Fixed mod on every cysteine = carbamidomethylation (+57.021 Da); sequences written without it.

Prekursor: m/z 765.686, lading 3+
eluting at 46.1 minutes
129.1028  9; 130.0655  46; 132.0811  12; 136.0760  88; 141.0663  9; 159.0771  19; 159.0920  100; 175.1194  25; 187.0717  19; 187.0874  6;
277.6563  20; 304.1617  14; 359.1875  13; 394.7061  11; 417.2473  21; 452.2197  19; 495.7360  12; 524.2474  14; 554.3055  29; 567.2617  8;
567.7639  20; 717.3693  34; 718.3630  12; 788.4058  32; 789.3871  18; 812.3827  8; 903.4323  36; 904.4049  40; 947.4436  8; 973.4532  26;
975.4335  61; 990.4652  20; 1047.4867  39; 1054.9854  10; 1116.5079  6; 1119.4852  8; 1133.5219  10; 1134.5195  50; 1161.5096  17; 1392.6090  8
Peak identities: y1 = 175.1194, y2 = 304.1617, y3 = 417.2473, y4 = 554.3055, y4²⁺ = 277.6563, y5 = 717.3693, y5²⁺ = 359.1875, y6 = 788.4058, y6²⁺ = 394.7061, y7 = 903.4323, y7²⁺ = 452.2197, y8 = 990.4652, y8²⁺ = 495.7360, y9 = 1047.4867, y9²⁺ = 524.2474, y10 = 1134.5195, y10²⁺ = 567.7639, y16²⁺ = 973.4532, y17²⁺ = 1054.9854, b2 = 187.0717, b7 = 904.4049, b8 = 975.4335, b9 = 1161.5096, b12 = 1392.6090, y10-H2O = 1116.5079, a2 = 159.0771, a8 = 947.4436, a9 = 1133.5219, PRWDAW internal = 812.3827, immonium Y = 136.0760, immonium W = 159.0920
Best hit: GEYPRWDAWSGSN[Deamidated]AYHIER
Probability: 99%
Formula: C103H139N29O32
Monoisotopic mass: 2294.0141 Da
Cleavages seen: 14 of 18
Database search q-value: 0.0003
Order taken from the database: G1-E2, P4-D7

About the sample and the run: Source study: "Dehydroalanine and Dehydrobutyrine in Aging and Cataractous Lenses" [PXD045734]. Sampled organism(s): Homo sapiens. Sample details: material: lens fiber cells; extract: urea-insoluble fraction; lens region: outer nucleus. Proteins were proteolysed with trypsin. Precursors were fragmented using HCD; instrument: Q Exactive.